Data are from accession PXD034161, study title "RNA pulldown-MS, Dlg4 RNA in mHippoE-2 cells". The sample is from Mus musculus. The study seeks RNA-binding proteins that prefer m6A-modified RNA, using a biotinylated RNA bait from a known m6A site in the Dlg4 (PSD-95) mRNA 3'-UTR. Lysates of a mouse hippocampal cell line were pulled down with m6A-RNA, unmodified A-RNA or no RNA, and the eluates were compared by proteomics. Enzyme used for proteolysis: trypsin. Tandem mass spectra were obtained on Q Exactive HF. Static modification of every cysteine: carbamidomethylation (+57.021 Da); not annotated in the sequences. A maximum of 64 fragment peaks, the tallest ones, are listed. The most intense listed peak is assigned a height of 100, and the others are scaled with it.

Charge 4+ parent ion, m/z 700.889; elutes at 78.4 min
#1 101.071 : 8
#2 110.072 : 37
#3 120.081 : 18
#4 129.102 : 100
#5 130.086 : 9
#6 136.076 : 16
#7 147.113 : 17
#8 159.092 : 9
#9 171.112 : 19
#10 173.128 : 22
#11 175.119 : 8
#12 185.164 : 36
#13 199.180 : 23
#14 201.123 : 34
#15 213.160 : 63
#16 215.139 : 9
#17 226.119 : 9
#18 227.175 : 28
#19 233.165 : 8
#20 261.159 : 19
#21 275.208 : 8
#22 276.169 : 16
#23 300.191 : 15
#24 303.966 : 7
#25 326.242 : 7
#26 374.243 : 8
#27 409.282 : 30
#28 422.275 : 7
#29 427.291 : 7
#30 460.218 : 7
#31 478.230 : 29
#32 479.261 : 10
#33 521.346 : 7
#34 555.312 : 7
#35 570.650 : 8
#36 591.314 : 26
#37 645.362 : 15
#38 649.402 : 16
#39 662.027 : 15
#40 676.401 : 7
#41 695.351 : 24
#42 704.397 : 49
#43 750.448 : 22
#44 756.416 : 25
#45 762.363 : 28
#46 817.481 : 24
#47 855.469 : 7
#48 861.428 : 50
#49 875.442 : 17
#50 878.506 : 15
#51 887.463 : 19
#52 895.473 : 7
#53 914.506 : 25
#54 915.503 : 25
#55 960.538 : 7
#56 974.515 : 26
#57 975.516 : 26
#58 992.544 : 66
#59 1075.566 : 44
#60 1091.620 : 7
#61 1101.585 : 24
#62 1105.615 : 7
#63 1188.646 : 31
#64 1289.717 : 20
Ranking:
1. SDKFLIIPLHSLM[Oxidation]PTVNQTQVFKK, high
Formula: C129H210N32O35S; Calculated mass: 2799.5357 Da; Cleavages seen: 15 of 23; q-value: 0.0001; Protein: ATP-dependent DNA/RNA helicase DHX36 (Dhx36, Q8VHK9); Stretches of unproven order: S1-F4, P8-L9, H10-M13, P14-T15
Fragment assignments: 101.071 = imm. Q; 110.072 = imm. H; 120.081 = imm. F; 129.102 = y(1)-18; 130.086 = y(1)-17; 147.113 = y(1); 275.208 = y(2); 374.243 = int. FLI; 422.275 = y(3); 460.218 = b(4)-18; 478.230 = b(4); 521.346 = y(4); 570.650 = b(15)(3+); 591.314 = b(5); 645.362 = y(11)(2+); 649.402 = y(5); 662.027 = y(17)(3+); 676.401 = a(6); 695.351 = int. PLHSLM[Oxidation]; 704.397 = b(6); 750.448 = y(6); 756.416 = b(13)(2+); 817.481 = b(7); 855.469 = b(15)(2+); 878.506 = y(7); 887.463 = y(15)(2+); 975.516 = y(8)-17; 992.544 = y(8); 1091.620 = y(9); 1105.615 = y(19)(2+); 1289.717 = y(11)